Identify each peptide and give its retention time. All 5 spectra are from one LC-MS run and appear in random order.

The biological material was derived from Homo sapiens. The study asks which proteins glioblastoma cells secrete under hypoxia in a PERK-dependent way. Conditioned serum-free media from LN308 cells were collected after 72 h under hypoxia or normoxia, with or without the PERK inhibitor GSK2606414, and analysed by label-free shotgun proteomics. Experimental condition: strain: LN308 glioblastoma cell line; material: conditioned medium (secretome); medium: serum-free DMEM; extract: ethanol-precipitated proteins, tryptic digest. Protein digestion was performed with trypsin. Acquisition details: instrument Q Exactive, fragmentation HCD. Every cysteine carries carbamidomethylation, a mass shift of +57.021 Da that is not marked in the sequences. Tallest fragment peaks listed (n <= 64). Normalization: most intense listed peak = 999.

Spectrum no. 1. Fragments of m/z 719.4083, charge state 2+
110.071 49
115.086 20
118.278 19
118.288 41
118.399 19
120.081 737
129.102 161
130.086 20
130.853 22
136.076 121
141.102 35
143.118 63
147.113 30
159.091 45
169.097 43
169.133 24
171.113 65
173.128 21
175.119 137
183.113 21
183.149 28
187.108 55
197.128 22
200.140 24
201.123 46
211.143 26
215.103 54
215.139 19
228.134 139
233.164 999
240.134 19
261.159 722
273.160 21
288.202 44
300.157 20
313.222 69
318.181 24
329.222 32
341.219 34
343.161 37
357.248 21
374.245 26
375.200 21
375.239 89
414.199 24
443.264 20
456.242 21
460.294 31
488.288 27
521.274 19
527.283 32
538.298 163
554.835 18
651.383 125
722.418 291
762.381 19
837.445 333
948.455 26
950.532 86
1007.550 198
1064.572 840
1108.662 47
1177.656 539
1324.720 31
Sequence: LFLGGLDALYSLR - near certain, 99%
Fragment ions: y1 175.119 | y2 288.202 | y3 375.239 | y4 538.298 | y5 651.383 | y6 722.418 | y7 837.445 | y8 950.532 | y9 1007.550 | y10 1064.572 | y11 1177.656 | y12 1324.720 | b2 261.159 | b3 374.245 | b5 488.288 | y4-NH3 521.274 | a2 233.164 | a5 460.294 | internal LG-CO 143.118 | internal LG 171.113 | internal SL-CO 173.128 | internal SL-H2O 183.113 | internal SL 201.123 | internal LGG 228.134 | internal LDA 300.157 | internal FLG 318.181 | internal LGGL 341.219 | internal GGLD 343.161 | internal FLGG 375.200 | imm. F 120.081 | imm. Y 136.076
Eluted at 128.3 min

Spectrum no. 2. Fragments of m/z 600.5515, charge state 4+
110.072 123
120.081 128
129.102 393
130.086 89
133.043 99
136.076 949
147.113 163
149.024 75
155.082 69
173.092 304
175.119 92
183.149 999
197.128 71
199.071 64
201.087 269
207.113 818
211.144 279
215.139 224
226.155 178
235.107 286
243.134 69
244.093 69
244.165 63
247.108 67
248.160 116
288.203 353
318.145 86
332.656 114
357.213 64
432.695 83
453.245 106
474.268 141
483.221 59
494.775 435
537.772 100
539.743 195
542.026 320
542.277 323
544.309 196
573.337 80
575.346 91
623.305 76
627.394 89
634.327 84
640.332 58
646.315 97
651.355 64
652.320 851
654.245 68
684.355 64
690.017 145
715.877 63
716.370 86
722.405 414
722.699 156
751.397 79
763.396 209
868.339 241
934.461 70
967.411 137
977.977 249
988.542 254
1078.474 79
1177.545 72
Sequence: YAPISGGDHAEVDVPKSQQATTK - near certain, 99%
Fragment ions: y1 147.113 | y2 248.160 | y7 763.396 | y9 988.542 | y9++ 494.775 | y10++ 544.309 | y12++ 651.355 | y13++ 715.877 | y14++ 751.397 | y18++ 934.461 | y18+++ 623.305 | y19++ 977.977 | y19+++ 652.320 | y20+++ 690.017 | y21++++ 542.026 | b2 235.107 | b7 646.315 | y1-H2O 129.102 | y1-NH3 130.086 | a2 207.113 | internal AT-H2O 155.082 | internal AT 173.092 | internal PI-CO 183.149 | internal VP 197.128 | internal AE 201.087 | internal PI 211.144 | internal PK 226.155 | imm. H 110.072 | imm. Y 136.076 | y21++++ isotope 542.277
Eluted at 34.2 min

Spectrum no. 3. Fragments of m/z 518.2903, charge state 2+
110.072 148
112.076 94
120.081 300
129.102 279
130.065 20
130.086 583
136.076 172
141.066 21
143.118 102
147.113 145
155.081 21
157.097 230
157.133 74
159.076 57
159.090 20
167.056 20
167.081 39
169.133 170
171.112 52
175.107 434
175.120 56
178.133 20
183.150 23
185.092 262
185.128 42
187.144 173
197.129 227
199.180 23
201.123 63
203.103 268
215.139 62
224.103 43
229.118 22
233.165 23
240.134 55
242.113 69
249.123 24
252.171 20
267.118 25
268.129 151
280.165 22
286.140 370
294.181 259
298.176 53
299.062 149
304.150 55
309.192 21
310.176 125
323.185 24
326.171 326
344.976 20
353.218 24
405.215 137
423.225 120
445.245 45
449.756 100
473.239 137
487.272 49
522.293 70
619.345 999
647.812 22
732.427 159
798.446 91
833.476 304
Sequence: TTTLPVEFK - near certain, 99%
Fragment ions: y1 147.113 | y2 294.181 | y3 423.225 | y4 522.293 | y5 619.345 | y5++ 310.176 | y6 732.427 | y7 833.476 | b2 203.103 | b3 304.150 | y1-H2O 129.102 | y1-NH3 130.086 | y3-H2O 405.215 | b2-H2O 185.092 | b3-H2O 286.140 | a2 175.107 | internal PV-CO 169.133 | internal TL-CO 187.144 | internal PV 197.129 | internal VE-CO 201.123 | internal TL 215.139 | internal VE 229.118 | internal PVE 326.171 | internal PVEF 473.239 | imm. F 120.081
Eluted at 62.0 min

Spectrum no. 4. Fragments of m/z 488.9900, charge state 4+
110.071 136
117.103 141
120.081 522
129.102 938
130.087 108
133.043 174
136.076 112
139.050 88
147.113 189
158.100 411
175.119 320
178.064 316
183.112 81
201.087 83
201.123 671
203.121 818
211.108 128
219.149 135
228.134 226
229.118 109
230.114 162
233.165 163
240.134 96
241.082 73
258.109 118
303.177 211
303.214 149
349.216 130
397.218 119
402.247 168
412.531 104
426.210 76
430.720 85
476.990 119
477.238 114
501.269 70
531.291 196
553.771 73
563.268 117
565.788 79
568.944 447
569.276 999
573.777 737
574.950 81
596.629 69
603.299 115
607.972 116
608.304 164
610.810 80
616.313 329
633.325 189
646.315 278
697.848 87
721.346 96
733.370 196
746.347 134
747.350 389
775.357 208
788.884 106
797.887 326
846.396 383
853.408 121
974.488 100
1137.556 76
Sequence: MVQEAEKYKAEDEVQR - near certain, 99%
Fragment ions: y1 175.119 | y2 303.177 | y3 402.247 | y4 531.291 | y5 646.315 | y6 775.357 | y7 846.396 | y8 974.488 | y9 1137.556 | y9++ 569.276 | y10++ 633.325 | y11++ 697.848 | y12++ 733.370 | y13++ 797.887 | y14+++ 574.950 | y15+++ 607.972 | y13-H2O++ 788.884 | y14-NH3++ 853.408 | a2 203.121 | imm. Y 136.076 | y15+++ isotope 608.304
Eluted at 21.3 min

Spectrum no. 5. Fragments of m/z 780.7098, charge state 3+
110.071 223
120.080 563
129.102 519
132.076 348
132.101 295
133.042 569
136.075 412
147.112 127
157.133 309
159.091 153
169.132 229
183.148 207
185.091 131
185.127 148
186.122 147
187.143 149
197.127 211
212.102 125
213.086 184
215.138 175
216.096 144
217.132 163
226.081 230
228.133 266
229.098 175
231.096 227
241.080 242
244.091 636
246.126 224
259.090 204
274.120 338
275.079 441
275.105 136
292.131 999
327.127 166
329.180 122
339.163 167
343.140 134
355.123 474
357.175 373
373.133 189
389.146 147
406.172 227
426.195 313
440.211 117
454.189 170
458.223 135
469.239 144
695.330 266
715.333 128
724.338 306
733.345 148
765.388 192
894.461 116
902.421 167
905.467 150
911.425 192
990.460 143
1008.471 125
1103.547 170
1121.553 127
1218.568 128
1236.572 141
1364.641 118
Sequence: EENVGLHQTLDQTLNELNCI - near certain, 99%
Fragment ions: y1 132.101 | y2 292.131 | y3 406.172 | b2 259.090 | b3 373.133 | b9 1008.471 | b10 1121.553 | b11 1236.572 | b12 1364.641 | b13++ 733.345 | b16++ 911.425 | y2-H2O 274.120 | y3-NH3 389.146 | b2-H2O 241.080 | b3-H2O 355.123 | b4-H2O 454.189 | b9-H2O 990.460 | b10-H2O 1103.547 | b11-H2O 1218.568 | b13-H2O++ 724.338 | b16-H2O++ 902.421 | a2 231.096 | internal TLN 329.180 | internal LDQ 357.175 | internal QTLD 458.223 | imm. H 110.071 | imm. C(cam) 133.042
Eluted at 116.3 min